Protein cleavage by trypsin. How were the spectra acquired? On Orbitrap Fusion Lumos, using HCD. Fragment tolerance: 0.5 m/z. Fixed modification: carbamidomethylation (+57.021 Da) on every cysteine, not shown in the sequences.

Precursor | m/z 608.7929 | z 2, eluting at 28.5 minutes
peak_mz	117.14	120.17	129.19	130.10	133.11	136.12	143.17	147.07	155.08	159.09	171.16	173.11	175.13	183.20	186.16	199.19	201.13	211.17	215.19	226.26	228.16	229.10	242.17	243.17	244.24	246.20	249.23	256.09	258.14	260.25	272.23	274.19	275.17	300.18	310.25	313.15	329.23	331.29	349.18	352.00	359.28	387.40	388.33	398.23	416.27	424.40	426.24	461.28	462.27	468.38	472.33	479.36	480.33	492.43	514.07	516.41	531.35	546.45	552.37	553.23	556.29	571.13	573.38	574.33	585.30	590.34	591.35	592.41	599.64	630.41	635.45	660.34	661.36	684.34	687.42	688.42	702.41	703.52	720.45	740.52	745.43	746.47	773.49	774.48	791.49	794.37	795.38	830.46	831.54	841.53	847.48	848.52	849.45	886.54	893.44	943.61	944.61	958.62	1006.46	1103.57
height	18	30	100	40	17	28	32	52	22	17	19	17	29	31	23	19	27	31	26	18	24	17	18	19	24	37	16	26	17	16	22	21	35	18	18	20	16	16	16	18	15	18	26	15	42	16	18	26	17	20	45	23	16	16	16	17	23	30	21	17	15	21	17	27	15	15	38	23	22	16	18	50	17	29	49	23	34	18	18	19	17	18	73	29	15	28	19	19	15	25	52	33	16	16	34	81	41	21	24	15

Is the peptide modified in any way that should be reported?
No, none to report.

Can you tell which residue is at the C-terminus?
R (arginine).

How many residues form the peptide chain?
Residues: 12.

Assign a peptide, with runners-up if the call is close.
#1 GDTGLLEDSGPR - secure, 99%

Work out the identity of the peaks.
943.61 [y9] | 773.49 [y7] | 660.34 [y6] | 472.33 [y9++] | 416.27 [y4] | 944.61 [y9 isotope] | 246.20 [a3] | 175.13 [y1] | 774.48 [y7 isotope] | 256.09 [b3-H2O] | 531.35 [y5] | 155.08 [b2-H2O] | 272.23 [y2] | 274.19 [b3] | 313.15 [b4-H2O] | 387.40 [y7++] | 426.24 [b5-H2O] | 173.11 [b2] | 661.36 [y6 isotope] | 329.23 [y3] | 886.54 [y8] | 398.23 [y4-H2O]

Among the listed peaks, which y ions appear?
y1, y2, y3, y4, y5, y6, y7, y8 and y9.